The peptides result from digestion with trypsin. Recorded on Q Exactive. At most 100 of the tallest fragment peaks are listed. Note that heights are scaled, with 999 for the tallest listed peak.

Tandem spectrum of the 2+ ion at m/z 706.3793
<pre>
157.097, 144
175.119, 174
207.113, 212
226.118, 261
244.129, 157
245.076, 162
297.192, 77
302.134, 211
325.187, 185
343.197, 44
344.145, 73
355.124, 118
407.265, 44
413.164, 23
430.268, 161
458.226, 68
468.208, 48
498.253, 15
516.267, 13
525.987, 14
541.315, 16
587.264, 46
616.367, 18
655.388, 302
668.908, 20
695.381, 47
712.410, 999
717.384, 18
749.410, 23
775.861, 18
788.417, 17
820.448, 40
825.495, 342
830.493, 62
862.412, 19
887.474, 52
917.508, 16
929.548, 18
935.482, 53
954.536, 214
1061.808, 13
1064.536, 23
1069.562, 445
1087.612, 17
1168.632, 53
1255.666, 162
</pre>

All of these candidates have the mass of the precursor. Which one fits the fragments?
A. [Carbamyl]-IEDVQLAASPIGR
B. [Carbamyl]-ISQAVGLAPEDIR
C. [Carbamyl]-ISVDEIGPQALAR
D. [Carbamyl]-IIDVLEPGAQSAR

(C)

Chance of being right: 0.85
Fragment ions: y7 712.410; y10 1069.562; y8 825.495; y6 655.388; b2-H2O 226.118; y9 954.536; internal-SVD 302.134; b3-H2O 325.187; y1 175.119; internal-DE 245.076; y12 1255.666; b2 244.129; b1 157.097; internal-VDE 344.145; b4 458.226; y11 1168.632; y7-NH3 695.381; b5 587.264; b3 343.197